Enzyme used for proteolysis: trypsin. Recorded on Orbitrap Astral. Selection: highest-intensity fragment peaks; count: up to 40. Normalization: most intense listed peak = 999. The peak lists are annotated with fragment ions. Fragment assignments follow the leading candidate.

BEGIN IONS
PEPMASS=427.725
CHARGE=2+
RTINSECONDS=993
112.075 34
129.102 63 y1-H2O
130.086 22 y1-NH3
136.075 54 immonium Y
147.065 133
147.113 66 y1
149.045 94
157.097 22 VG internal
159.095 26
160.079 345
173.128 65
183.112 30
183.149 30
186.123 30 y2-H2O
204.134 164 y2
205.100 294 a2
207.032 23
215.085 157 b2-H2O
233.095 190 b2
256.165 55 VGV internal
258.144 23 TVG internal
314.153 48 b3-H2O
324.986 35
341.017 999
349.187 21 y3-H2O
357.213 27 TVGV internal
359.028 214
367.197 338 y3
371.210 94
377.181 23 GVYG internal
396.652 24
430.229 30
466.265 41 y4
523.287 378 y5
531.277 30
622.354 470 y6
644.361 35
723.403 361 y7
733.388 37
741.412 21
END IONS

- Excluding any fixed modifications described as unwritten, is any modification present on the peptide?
  The answer is no.

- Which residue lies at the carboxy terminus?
  Lysine, K.

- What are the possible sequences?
  MTVGVYGK
Match confidence: secure, 99%

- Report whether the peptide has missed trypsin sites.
  No, none.